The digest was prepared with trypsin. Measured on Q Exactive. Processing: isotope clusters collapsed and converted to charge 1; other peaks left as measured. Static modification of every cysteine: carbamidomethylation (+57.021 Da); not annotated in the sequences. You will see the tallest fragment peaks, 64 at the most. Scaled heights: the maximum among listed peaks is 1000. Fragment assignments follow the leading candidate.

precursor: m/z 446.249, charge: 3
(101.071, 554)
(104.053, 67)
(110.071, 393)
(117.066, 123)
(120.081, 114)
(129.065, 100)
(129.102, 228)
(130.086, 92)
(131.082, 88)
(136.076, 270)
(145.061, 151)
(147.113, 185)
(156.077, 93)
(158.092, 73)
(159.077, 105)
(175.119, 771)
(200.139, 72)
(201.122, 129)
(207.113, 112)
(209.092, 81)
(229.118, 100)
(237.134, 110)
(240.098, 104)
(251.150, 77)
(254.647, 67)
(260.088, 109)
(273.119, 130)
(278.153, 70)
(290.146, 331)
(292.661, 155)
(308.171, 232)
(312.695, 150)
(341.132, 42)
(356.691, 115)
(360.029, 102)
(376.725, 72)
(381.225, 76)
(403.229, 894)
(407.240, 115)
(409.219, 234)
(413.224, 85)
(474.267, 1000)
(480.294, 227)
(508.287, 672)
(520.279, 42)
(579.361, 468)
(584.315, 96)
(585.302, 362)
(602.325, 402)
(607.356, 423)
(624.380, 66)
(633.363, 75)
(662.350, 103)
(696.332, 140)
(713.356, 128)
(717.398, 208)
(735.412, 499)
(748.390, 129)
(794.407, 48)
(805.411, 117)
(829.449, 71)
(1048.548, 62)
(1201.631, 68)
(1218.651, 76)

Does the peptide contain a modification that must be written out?
No modifications to list.

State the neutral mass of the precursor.
Neutral mass: 1335.725 Da; formula: (m/z − 1.00728) × 3.

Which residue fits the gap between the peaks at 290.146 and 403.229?
Gap of 113.083 observed, consistent with residue mass 113.084 for leucine or isoleucine (L/I).

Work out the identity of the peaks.
175.119 (y1 +R); 290.146 (y2 +D); 403.229 (y3 +L); 474.267 (y4 +A); 602.325 (y5 +Q); 829.449 (y7 +VQ); 159.077 (b2 +TG); 409.219 (b4 +LH); 508.287 (b5 +V); 254.647 (b5++); 607.356 (b6 +V); 735.412 (b7 +Q); 158.092 (y1-NH3); 273.119 (y2-NH3); 584.315 (y5-H2O); 585.302 (y5-NH3); 292.661 (y5-H2O++); 713.356 (y6-NH3); 356.691 (y6-H2O++); 1048.548 (y9-NH3); 1218.651 (y11-NH3); 717.398 (b7-H2O); 131.082 (a2); 381.225 (a4); 480.294 (a5); 579.361 (a6); 201.122 (internal LD-CO); 229.118 (internal LD); 237.134 (internal HV); 251.150 (internal LH); 308.171 (internal GLH); 407.240 (internal GLHV); 101.071 (imm(Q)); 110.071 (imm(H))

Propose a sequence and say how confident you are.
{"TGLHVVQQALDR": 0.99}

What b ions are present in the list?
b2, b4, b5, b6 and b7.